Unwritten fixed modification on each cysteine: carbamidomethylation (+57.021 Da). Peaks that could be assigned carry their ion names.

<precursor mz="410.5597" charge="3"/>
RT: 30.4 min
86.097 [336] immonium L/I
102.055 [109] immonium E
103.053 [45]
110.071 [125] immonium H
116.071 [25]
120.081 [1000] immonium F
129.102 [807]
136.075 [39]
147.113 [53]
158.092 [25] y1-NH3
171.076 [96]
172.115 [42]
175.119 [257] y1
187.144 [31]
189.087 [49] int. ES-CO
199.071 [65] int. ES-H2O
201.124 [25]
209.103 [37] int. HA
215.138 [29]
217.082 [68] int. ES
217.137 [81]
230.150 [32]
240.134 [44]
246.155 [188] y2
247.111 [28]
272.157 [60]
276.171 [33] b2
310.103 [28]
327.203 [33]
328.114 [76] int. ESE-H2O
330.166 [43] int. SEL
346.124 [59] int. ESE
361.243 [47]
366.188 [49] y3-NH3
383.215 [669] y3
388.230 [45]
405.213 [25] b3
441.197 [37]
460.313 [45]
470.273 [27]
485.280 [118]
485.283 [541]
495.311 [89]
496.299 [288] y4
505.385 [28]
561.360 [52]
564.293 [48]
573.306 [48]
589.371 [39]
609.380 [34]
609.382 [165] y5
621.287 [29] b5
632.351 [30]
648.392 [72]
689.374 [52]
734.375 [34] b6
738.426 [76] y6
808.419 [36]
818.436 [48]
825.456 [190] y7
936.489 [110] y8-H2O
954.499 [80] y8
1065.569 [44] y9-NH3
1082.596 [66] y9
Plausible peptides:
  FKESELIHAR (0.99)
Modified residues: none
Cleavages seen: 9 of 9
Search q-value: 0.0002
Observed mass: 1228.657 Da
Stretches of unproven order: none

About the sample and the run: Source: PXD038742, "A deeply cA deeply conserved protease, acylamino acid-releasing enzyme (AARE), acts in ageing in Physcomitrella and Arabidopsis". Experimental condition: organism: Physcomitrella patens. The protease here was trypsin. The data come from Q Exactive.